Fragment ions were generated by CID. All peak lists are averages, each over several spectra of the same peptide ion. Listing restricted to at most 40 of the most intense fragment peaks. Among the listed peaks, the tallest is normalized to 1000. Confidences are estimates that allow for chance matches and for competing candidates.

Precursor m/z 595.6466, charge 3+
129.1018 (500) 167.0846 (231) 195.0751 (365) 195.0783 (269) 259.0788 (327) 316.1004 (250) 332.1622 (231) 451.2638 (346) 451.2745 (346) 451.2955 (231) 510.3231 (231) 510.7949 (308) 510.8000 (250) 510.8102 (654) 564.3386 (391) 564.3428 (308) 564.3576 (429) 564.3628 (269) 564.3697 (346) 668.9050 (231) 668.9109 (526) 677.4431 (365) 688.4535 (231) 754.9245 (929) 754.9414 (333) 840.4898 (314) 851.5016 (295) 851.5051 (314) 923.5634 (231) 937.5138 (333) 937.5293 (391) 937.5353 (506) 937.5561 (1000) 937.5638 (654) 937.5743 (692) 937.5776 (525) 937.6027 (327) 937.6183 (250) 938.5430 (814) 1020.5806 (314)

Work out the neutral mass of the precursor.
The expression (m/z − 1.00728) × 3 evaluates to 1783.918 Da.

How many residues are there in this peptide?
The peptide is 15 residues long.

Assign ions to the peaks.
{"y3 +YLR": 451.2638, "y4 +L": 564.3576, "y5 +I": 677.4431, "y6 +Y": 840.4898, "y7 +P": 937.5561, "y11 2+": 668.9050, "y13 2+ +GD": 754.9245, "b2-H2O": 259.0788, "b3-H2O": 316.1004}

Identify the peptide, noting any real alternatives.
EM[Oxidation]GDTGLKPYILYLR 0.99

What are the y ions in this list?
y3, y4, y5, y6, y7, y11 and y13.

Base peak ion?
m/z 937.5561 = y7; the last 7 residues (PYILYLR), charge 1+.